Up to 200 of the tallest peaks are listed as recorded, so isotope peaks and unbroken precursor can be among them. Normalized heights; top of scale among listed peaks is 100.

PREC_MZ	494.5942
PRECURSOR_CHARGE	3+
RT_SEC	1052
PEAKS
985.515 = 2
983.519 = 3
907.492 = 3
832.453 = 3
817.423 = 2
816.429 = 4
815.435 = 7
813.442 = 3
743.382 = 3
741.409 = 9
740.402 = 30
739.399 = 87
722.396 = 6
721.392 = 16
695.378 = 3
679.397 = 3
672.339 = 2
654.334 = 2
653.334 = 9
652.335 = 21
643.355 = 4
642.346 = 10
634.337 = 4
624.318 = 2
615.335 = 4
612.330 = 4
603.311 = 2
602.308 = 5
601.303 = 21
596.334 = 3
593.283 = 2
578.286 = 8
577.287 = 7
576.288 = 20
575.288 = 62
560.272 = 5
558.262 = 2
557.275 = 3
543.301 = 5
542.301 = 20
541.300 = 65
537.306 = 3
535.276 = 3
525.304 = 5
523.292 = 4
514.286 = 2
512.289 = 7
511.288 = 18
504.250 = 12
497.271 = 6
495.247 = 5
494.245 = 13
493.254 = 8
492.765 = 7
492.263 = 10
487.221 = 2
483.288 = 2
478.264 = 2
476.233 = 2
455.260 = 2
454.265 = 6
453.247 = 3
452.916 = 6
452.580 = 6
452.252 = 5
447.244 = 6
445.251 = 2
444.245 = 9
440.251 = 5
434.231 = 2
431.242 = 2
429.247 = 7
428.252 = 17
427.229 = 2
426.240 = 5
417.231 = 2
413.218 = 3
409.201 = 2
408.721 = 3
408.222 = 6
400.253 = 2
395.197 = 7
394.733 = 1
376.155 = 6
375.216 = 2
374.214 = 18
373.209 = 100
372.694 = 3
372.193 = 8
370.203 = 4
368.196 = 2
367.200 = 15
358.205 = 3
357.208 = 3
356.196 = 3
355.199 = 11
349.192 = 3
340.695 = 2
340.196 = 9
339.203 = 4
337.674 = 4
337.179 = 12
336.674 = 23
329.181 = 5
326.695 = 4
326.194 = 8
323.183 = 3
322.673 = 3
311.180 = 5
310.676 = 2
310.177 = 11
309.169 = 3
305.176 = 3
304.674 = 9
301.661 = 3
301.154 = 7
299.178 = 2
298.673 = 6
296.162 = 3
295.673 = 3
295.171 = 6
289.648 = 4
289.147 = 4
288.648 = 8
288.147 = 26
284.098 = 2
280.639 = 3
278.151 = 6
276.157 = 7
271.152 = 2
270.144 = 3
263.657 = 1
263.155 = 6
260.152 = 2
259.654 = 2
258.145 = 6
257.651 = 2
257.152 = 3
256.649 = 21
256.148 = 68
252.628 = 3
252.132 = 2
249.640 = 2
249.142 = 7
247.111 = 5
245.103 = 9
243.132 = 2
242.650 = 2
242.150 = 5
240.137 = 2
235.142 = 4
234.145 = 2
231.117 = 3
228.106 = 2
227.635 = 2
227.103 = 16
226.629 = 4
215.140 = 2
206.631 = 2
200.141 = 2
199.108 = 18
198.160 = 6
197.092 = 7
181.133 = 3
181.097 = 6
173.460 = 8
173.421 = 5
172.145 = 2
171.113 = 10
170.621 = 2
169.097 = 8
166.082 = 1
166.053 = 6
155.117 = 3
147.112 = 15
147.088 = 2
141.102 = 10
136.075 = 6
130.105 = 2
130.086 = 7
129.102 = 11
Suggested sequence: AKEVM(ox)PAPTPAPEK
Chance of being right: 99%
Formula: C65H108N16O21S
Theoretical neutral mass: 1480.7596 Da
Precursor mass error: +0.8 ppm
Matched intensity: 58%
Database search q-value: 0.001
Source protein: Major outer membrane protein (HMPREF0397_1003, D5RCR8)
Protein positions: 20-33
Taxon: Fusobacterium nucleatum
Precursor neutral mass: 1480.761 Da
Cleavage: one end was not made by the enzyme
Order not fixed by the main ion series: A1-K2
Explained peaks: y_1-H2O = 129.102, y_1-NH3 = 130.086, y_1-H2O iso1 = 130.105, internal PA-CO = 141.102, y_1 = 147.112, internal PA = 169.097, internal PT-CO = 171.113, a_2 = 172.145, internal PT-H2O = 181.097, internal PT = 199.108, b_2 = 200.141, internal PE = 227.103, internal PE iso1 = 228.106, internal VM(ox) = 247.111, y_2-H2O = 258.145, internal APT = 270.144, y_5++ = 271.152, y_2 = 276.157, internal PTP-H2O = 278.151, b_5++ = 288.147, b_5++ iso1 = 288.648, b_5++ iso2 = 289.147, internal PTP = 296.162, b_3 = 329.181, b_6++ = 336.674, b_6++ iso1 = 337.179, y_3-H2O = 355.199, internal PAPT = 367.200, y_7++ = 370.203, b_7++ = 372.193, b_7++ iso1 = 372.694, y_3 = 373.209, y_3 iso1 = 374.214, y_3 iso2 = 375.216, internal EVM(ox) = 376.155, a_4 = 400.253, y_4-H2O = 426.240, b_4 = 428.252, y_4 = 444.245, y_4 iso1 = 445.251, internal KEVM(ox) = 504.250, b_5-CH4SO = 511.288, b_5-CH4SO iso1 = 512.289, y_5-H2O = 523.292, y_5 = 541.300, y_5 iso1 = 542.301, y_5 iso2 = 543.301, b_5-H2O = 557.275, b_5-NH3 = 558.262, b_5 = 575.288, b_5 iso1 = 576.288, b_5 iso2 = 577.287, y_6 = 642.346, y_6 iso1 = 643.355, b_6 = 672.339, y_7-H2O = 721.392, y_7-H2O iso1 = 722.396, y_7 = 739.399, y_7 iso1 = 740.402, y_7 iso2 = 741.409, b_7 = 743.382, y_9 = 907.492

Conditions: In terms of species, the sample is from Fusobacterium nucleatum subsp. nucleatum ATCC 23726. Proteins were proteolysed with trypsin. Fragmentation by HCD; spectra measured on Orbitrap Fusion.